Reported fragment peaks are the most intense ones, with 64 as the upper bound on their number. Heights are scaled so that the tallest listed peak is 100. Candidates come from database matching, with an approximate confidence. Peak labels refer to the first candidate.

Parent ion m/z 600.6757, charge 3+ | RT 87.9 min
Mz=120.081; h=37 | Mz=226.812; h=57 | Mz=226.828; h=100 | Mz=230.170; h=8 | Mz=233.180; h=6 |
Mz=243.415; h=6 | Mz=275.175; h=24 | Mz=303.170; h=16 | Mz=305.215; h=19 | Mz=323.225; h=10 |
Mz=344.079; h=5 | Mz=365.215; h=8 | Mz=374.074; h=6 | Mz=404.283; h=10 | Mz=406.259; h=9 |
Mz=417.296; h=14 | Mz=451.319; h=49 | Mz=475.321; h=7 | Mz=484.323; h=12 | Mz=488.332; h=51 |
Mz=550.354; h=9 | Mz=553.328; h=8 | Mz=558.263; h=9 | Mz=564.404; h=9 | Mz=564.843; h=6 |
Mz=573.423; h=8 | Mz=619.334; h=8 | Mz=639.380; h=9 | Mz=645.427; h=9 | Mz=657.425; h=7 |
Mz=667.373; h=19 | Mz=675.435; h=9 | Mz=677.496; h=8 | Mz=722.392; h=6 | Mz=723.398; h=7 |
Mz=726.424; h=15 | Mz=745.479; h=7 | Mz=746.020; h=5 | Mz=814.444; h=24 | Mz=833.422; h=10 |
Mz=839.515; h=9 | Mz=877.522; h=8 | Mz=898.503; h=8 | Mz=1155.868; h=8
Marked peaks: 120.081: F immonium; 305.215: whole tag; 406.259: b1; 484.323: y4; 553.328: b2; 639.380: a3; 667.373: b3; 726.424: y6; 814.444: b4; 839.515: y7
Ranking:
* (tmtpro)-TFNFFINQPLVR - toss-up
* (tmtpro)-TFNFFLNQPLVR - toss-up
Neutral mass: 1799.005 Da

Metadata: For digestion, trypsin was used. Instrument | Orbitrap Fusion Lumos.